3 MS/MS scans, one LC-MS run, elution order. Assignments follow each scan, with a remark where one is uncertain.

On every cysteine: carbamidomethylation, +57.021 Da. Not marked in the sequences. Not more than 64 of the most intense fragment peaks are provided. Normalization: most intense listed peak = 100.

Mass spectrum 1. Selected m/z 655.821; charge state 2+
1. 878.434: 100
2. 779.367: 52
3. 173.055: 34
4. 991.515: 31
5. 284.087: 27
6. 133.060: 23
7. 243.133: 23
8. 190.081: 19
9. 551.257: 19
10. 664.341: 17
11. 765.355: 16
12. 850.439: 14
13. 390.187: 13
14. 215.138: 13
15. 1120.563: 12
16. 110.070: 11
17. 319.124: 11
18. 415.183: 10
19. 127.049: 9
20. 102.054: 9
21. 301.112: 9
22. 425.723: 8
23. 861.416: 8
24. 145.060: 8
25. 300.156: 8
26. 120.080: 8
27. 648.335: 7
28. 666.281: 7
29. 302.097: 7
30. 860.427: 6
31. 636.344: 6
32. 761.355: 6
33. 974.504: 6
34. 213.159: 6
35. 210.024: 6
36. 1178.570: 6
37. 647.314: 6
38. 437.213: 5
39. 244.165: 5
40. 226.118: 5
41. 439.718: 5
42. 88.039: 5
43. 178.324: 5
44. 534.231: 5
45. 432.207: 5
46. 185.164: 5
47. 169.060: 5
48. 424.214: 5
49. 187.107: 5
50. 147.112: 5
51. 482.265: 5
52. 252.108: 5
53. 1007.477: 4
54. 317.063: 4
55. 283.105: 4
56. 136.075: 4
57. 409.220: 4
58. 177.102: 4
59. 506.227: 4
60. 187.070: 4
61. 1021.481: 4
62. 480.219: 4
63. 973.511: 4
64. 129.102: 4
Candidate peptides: unidentified

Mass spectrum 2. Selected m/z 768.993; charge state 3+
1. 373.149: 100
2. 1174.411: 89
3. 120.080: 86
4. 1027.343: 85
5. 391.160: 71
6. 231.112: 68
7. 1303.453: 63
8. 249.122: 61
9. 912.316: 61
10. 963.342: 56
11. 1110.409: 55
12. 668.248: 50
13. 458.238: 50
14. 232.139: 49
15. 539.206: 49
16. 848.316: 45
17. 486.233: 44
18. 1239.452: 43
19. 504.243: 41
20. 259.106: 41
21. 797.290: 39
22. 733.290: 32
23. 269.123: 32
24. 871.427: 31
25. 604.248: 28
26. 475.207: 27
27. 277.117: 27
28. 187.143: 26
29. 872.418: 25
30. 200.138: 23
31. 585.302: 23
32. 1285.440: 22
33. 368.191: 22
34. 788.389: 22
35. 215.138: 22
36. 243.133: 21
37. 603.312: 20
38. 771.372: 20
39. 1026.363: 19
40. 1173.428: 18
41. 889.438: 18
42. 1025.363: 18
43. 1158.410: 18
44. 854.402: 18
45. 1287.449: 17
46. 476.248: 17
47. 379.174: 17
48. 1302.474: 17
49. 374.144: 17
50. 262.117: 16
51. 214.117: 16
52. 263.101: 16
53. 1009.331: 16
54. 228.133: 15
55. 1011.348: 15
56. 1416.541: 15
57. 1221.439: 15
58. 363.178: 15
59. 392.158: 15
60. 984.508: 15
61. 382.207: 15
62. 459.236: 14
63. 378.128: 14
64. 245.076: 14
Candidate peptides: no peptide assigned

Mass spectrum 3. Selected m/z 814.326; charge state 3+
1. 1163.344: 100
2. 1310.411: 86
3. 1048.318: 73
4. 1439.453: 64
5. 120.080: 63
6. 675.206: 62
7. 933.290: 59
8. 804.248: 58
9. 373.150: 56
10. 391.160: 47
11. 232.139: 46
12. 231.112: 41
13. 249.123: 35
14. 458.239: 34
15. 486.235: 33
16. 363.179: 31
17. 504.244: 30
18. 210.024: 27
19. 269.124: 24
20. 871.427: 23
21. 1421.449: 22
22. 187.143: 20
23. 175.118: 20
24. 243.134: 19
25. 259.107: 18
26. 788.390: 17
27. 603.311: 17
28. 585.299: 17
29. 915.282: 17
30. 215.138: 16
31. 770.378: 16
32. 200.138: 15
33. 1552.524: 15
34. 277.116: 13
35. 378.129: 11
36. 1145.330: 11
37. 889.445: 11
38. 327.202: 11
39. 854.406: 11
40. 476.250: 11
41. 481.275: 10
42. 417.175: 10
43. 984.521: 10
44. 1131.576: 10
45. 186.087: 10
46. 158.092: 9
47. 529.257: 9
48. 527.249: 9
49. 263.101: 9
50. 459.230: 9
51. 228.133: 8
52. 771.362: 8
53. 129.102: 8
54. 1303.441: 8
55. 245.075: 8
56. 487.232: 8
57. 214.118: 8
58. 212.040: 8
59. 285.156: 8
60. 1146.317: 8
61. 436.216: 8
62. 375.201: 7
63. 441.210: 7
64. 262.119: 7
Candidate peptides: no confident match

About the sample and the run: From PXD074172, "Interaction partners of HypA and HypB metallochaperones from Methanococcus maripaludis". The sample under study is from Methanococcus maripaludis. Sample conditions: material: Strep-Tactin affinity-purified protein complexes. The protein sample was treated with trypsin for digestion. The mass spectrometer was Orbitrap Fusion Lumos.